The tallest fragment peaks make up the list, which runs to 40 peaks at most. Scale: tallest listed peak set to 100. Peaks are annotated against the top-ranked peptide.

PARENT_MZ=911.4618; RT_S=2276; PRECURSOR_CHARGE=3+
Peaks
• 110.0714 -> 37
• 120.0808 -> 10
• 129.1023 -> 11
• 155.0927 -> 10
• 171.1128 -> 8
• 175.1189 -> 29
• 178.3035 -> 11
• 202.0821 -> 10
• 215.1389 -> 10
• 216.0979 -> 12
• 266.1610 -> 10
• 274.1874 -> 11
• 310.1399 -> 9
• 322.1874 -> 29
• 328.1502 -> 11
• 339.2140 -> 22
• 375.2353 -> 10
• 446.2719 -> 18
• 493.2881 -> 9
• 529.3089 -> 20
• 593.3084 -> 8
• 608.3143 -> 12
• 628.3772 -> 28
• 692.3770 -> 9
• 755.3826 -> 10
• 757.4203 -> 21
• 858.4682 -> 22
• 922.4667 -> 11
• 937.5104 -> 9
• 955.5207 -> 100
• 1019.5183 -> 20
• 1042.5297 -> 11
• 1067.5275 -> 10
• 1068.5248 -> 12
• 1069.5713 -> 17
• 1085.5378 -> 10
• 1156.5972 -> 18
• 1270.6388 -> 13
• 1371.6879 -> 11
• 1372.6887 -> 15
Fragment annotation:
175.1189  y1
274.1874  y2
375.2353  y3
446.2719  y4
593.3084  y5
692.3770  y6
922.4667  y8
1019.5183  y9
322.1874  b3
493.2881  b4
608.3143  b5
755.3826  b6
1085.5378  b10
529.3089  y5-CH4SO
628.3772  y6-CH4SO
757.4203  y7-CH4SO
858.4682  y8-CH4SO
955.5207  y9-CH4SO
1156.5972  y11-CH4SO
1270.6388  y12-CH4SO
1371.6879  y13-CH4SO
1067.5275  b10-H2O
202.0821  internal NS
215.1389  internal IT
216.0979  internal TN
310.1399  internal PTE-H2O
328.1502  internal PTE
110.0714  imm(H)
120.0808  imm(F)
1068.5248  b10-H2O+i
1372.6887  y13-CH4SO+i
Possible sequences:
1. LAHK[+43.0058]DFTATGVITNSNPTEVM[+15.9949]ATVR [90%]
Modified residues: carbamylation on K4 and oxidation on M21
Molecular formula: C116H190N34O40S
Precursor error: +1.3 ppm
Intensity explained: 84%
Bonds covered: 13 of 24
From protein: Tyrosinase copper-binding domain-containing protein (O3P69_015327, A0AAW0T3R8)
Position in protein: 478-502
Precursor neutral mass: 2731.364 Da
Order not shown by the fragments: L1-H3, T7-G10, V11-N16, T18-E19

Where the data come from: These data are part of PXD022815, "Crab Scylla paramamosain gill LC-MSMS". organism=Scylla paramamosain. Protein cleavage by trypsin. The instrument in this experiment was Orbitrap Fusion Lumos; ions were fragmented by HCD.